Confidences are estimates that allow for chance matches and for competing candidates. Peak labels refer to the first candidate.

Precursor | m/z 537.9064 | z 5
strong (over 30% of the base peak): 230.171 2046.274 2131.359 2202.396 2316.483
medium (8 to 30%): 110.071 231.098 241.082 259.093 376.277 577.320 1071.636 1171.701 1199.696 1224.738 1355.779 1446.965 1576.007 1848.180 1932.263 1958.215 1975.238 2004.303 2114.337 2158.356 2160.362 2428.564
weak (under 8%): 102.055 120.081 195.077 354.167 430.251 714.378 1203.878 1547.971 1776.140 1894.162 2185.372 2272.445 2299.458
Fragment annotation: y(1) at 376.277; y(7) at 1224.738; y(8) at 1355.779; b(2) at 430.251; b(3) at 577.320; b(4) at 714.378; b(5) at 1071.636; b(6) at 1199.696; a(6) at 1171.701; immonium E at 102.055; immonium H at 110.071; immonium F at 120.081; whole tag at 230.171
Top candidate: [TMT6plex]-EAFHK[TMT6plex]QMMGGFK[TMT6plex]ETK[TMT6plex] (secure)
PTMs: a TMT 6/10/11-plex tag on the N-terminus, a TMT 6/10/11-plex tag on K5, a TMT 6/10/11-plex tag on K12 and a TMT 6/10/11-plex tag on K15; Chemical formula: C110[13C]16H201N25[15N]4O30S2; Monoisotopic mass: 2684.4954 Da; Share of listed intensity explained: 26%; Bonds covered: 8 of 14; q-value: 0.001; Organism: Homo sapiens; Residues whose order the peaks leave open: E1-A2, G9-T14

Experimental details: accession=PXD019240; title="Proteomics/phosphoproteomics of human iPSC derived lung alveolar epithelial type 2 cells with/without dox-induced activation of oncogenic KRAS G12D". Sample origin: Homo sapiens. The sample: strain: iPSC line with NKX2-1 GFP and SFTPC tdTomato reporters; material: iPSC-derived alveolar epithelial type 2 cells; genotype: doxycycline-inducible KRAS G12D in AAVS1; extract: whole proteome; tmt mix: doxycycline vs vehicle. Proteins were digested with trypsin. Instrument | Q Exactive HF-X. Fragments with a clear isotope pattern were recalculated as singly charged ions.